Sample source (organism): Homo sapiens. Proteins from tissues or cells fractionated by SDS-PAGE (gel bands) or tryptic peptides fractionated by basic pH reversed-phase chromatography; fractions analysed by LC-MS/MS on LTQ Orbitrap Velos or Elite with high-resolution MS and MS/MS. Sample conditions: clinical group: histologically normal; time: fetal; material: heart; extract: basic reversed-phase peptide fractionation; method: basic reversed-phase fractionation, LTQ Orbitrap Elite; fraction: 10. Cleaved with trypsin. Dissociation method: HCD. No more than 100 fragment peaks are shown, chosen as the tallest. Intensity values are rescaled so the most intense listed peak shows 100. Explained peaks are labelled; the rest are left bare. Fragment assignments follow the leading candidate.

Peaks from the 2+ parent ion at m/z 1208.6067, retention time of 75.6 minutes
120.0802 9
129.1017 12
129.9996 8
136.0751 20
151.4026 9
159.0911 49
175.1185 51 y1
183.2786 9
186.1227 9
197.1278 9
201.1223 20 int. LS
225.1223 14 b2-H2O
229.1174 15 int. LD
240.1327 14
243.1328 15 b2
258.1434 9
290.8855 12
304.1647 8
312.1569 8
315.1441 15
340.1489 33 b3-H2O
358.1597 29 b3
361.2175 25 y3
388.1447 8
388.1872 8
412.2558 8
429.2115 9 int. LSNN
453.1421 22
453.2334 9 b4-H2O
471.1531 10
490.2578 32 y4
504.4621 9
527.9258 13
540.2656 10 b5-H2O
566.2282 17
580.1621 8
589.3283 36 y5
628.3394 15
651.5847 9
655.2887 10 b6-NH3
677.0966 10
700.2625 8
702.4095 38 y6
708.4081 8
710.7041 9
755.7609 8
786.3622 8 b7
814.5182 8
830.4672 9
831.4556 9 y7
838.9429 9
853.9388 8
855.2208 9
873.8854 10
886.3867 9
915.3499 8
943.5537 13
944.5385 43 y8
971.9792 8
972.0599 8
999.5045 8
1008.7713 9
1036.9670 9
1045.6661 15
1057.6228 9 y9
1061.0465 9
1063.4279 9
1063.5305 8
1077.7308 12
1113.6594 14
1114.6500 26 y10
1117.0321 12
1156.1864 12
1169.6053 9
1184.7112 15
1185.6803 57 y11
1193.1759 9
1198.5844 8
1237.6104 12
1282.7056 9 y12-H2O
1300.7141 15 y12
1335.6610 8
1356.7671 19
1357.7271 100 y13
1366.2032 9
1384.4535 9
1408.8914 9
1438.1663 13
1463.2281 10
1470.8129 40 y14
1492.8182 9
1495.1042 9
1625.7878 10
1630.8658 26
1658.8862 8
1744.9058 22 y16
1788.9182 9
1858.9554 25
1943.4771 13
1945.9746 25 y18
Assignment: ELDLSNNC(+57.02)LGDAGILQ(+0.98)LVESVR 99%
Mods: carbamidomethylation on C8 and deamidation on Q16
Formula: C101H170N28O38S
Bond coverage: 18 of 21
Residues whose order the peaks leave open: E1-L2, S5-N6, S20-V21